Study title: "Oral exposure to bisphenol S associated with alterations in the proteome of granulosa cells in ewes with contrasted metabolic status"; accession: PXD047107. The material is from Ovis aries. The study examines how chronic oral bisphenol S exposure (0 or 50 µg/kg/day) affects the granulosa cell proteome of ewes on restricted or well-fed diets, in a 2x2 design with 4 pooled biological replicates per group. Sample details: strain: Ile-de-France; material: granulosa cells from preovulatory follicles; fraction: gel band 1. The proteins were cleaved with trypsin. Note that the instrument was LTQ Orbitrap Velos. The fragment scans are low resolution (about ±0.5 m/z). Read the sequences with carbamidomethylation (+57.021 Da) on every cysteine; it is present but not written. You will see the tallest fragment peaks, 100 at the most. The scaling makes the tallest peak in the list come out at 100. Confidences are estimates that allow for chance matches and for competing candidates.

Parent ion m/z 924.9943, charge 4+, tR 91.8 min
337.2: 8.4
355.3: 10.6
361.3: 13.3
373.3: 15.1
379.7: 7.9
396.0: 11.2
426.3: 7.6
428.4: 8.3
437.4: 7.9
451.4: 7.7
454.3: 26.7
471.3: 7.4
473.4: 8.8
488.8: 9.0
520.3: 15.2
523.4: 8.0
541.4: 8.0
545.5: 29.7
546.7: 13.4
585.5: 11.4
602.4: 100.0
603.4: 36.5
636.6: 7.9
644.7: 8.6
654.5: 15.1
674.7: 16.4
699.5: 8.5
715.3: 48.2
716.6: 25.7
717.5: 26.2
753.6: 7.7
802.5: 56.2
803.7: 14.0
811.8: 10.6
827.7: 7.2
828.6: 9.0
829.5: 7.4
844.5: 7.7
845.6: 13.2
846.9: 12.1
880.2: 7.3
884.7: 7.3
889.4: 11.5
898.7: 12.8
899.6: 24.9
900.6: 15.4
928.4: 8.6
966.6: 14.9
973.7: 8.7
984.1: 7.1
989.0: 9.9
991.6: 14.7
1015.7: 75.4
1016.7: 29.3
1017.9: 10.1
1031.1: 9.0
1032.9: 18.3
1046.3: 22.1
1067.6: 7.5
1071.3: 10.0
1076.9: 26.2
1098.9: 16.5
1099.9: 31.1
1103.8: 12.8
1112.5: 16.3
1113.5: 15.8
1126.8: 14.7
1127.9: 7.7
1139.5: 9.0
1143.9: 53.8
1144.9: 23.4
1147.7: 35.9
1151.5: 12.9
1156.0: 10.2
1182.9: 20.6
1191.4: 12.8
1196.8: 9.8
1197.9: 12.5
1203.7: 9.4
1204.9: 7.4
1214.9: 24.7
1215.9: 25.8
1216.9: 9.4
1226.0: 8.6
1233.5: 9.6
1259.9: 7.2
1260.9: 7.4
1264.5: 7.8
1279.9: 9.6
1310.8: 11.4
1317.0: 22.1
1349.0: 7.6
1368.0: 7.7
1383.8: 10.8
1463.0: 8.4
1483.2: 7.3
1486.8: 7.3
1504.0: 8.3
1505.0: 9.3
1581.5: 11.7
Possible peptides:
- EKDVSLTAFVLIALHEAKDICEAQVNSLGPSITK: very strong
Modified residues: only the fixed ones | Molecular formula: C163H270N42O53S | Share of listed intensity explained: 53% | Cleavages seen: 17 of 33 | Observed mass: 3695.948 Da
What each peak is:
y3	361.3
y5	545.5
y6	602.4
y7	715.3
y8	802.5
y10	1015.7
y11	1143.9
y12	1214.9
y14	1504.0
y21^2	1156.0
y22^2	1191.4
y27^2	1463.0
y32^3	1147.7
b3	373.3
b8	844.5
b9	991.6
b11	1203.7
b12	1317.0
y6-NH3	585.5
y9-H2O	898.7
y9-NH3	899.6
y11-NH3	1126.8
y12-H2O	1196.8
y12-NH3	1197.9
y14-NH3	1486.8
b3-H2O	355.3
b4-H2O	454.3
b5-H2O	541.4
b6-H2O	654.5
b22-H2O^2	1233.5
y6+i	603.4
y8+i	803.7
y9-NH3+i	900.6
y10+i	1016.7
y11-NH3+i	1127.9
y11+i	1144.9